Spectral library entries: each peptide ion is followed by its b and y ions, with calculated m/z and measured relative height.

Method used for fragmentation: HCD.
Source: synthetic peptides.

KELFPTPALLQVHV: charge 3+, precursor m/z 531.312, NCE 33
118.086[3%] "y1" / 241.640[1%] "y4 2+" / 255.145[63%] "y2" / 258.145[10%] "b2" / 259.652[1%] "b4 2+" / 298.182[5%] "y5 2+"
308.179[7%] "b5 2+" / 354.214[25%] "y3" / 354.724[3%] "y6 2+" / 358.703[10%] "b6 2+" / 371.229[11%] "b3" / 407.229[3%] "b7 2+"
438.769[89%] "y8 2+" / 442.747[5%] "b8 2+" / 482.272[27%] "y4" / 499.289[1%] "b9 2+" / 518.297[100%] "b4" / 537.819[1%] "y10 2+"
595.356[50%] "y5" / 611.353[1%] "y11 2+" / 615.350[6%] "b5" / 708.440[39%] "y6" / 716.398[44%] "b6" / 779.477[25%] "y7"
876.530[45%] "y8" / 884.488[19%] "b8" / 977.578[2%] "y9" / 997.572[5%] "b9"

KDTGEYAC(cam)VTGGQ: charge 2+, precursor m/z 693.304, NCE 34
147.076[100%] "y1" / 204.098[64%] "y2" / 244.129[11%] "b2" / 261.119[36%] "y3" / 345.177[4%] "b3" / 362.167[48%] "y4"
383.174[5%] "b7 2+" / 402.198[3%] "b4" / 461.235[7%] "y5" / 463.190[5%] "b8 2+" / 531.241[15%] "b5" / 563.248[6%] "b10 2+"
620.269[2%] "b12 2+" / 621.266[4%] "y6" / 692.303[1%] "y7" / 694.304[16%] "b6" / 765.341[26%] "b7" / 925.372[26%] "b8"
1024.440[15%] "b9" / 1125.488[7%] "b10" / 1182.510[3%] "b11" / 1239.531[5%] "b12"

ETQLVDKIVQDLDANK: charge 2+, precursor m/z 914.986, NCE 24
147.113[23%] "y1" / 261.156[41%] "y2" / 332.193[75%] "y3" / 359.156[43%] "b3" / 447.220[35%] "y4" / 472.240[54%] "b4"
560.304[60%] "y5" / 571.309[43%] "b5" / 572.322[8%] "y10 2+" / 635.338[8%] "b11 2+" / 675.331[39%] "y6" / 679.370[9%] "y12 2+"
686.336[32%] "b6" / 735.912[22%] "y13 2+" / 749.393[17%] "b13 2+" / 784.912[4%] "b14 2+" / 799.941[41%] "y14 2+" / 803.389[44%] "y7"
814.430[12%] "b7" / 841.933[8%] "b15 2+" / 850.465[47%] "y15 2+" / 902.458[76%] "y8" / 927.515[58%] "b8" / 1015.542[51%] "y9"
1026.583[54%] "b9" / 1143.637[54%] "y10" / 1154.642[23%] "b10" / 1258.664[100%] "y11" / 1269.668[44%] "b11" / 1357.732[51%] "y12"
1382.753[22%] "b12" / 1470.816[15%] "y13" / 1497.780[52%] "b13" / 1568.817[16%] "b14" / 1682.859[12%] "b15"

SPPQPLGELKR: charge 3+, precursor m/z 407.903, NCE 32
152.111[1%] "y2 2+" / 175.119[13%] "y1" / 185.092[17%] "b2" / 208.653[5%] "y3 2+" / 273.174[1%] "y4 2+" / 282.145[1%] "b3"
301.685[3%] "y5 2+" / 303.214[5%] "y2" / 358.227[2%] "y6 2+" / 406.753[23%] "y7 2+" / 410.203[5%] "b4" / 416.298[10%] "y3"
470.782[1%] "y8 2+" / 507.256[2%] "b5" / 519.309[7%] "y9 2+" / 545.341[3%] "y4" / 567.835[2%] "y10 2+" / 602.362[33%] "y5"
620.340[1%] "b6" / 677.362[1%] "b7" / 715.446[11%] "y6" / 812.499[100%] "y7" / 940.557[2%] "y8" / 1037.610[1%] "y9"

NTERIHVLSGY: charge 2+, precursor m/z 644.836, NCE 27
182.081[67%] "y1" / 239.103[27%] "y2" / 326.135[24%] "y3" / 376.196[100%] "b6 2+" / 425.730[90%] "b7 2+" / 439.219[22%] "y4"
482.272[52%] "b8 2+" / 501.242[6%] "b4" / 525.788[30%] "b9 2+" / 554.299[41%] "b10 2+" / 587.814[5%] "y10 2+" / 614.326[22%] "b5"
751.385[74%] "b6" / 850.453[62%] "b7" / 963.537[33%] "b8" / 1073.574[6%] "y9"

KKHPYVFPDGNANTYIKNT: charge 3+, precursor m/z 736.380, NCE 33
120.066[12%] "y1" / 129.102[100%] "b2 2+" / 234.108[10%] "y2" / 257.197[10%] "b2" / 362.203[28%] "y3" / 377.224[4%] "b6 2+"
394.256[12%] "b3" / 450.758[8%] "b7 2+" / 475.287[7%] "y4" / 556.798[4%] "b9 2+" / 638.351[7%] "y5" / 642.330[5%] "b11 2+"
677.849[4%] "b12 2+" / 734.870[6%] "b13 2+" / 739.398[5%] "y6" / 753.441[12%] "b6" / 785.394[6%] "b14 2+" / 853.441[7%] "y7"
866.926[4%] "b15 2+" / 900.509[16%] "b7" / 923.468[6%] "b16 2+" / 924.479[4%] "y8" / 1095.543[6%] "y10" / 1112.589[4%] "b9"

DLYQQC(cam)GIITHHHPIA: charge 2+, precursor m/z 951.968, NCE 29
229.118[31%] "b2" / 300.192[78%] "y3" / 437.251[23%] "y4" / 574.310[41%] "y5" / 648.299[21%] "b5" / 692.351[30%] "y12 2+"
756.380[22%] "y13 2+" / 802.375[50%] "b13 2+" / 812.416[58%] "y7" / 837.912[49%] "y14 2+" / 894.454[100%] "y15 2+" / 907.444[85%] "b15 2+"
925.500[30%] "y8" / 1095.606[41%] "y10" / 1255.636[29%] "y11"

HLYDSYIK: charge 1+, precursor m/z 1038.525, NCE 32
251.150[16%] "b2" / 510.292[25%] "y4" / 529.241[33%] "b4" / 616.273[21%] "b5" / 625.319[16%] "y5" / 779.336[66%] "b6"
788.383[44%] "y6" / 892.420[100%] "b7" / 901.467[16%] "y7"

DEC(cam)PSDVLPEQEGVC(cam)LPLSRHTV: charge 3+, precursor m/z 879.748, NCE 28
219.134[1%] "y2" / 245.077[27%] "b2" / 356.193[3%] "y3" / 405.107[42%] "b3" / 405.235[6%] "y7 2+" / 541.792[2%] "y9 2+"
599.326[5%] "y5" / 619.837[3%] "y11 2+" / 684.359[2%] "y12 2+" / 704.219[2%] "b6" / 712.410[2%] "y6" / 748.388[5%] "y13 2+"
803.288[4%] "b7" / 809.463[40%] "y7" / 812.909[5%] "y14 2+" / 861.436[100%] "y15 2+" / 916.372[4%] "b8" / 917.978[45%] "y16 2+"
922.547[7%] "y8" / 967.512[12%] "y17 2+" / 1025.025[8%] "y18 2+" / 1068.541[15%] "y19 2+" / 1082.578[14%] "y9" / 1117.068[89%] "y20 2+"
1181.646[3%] "y10" / 1197.083[3%] "y21 2+" / 1238.667[8%] "y11" / 1721.864[2%] "y15"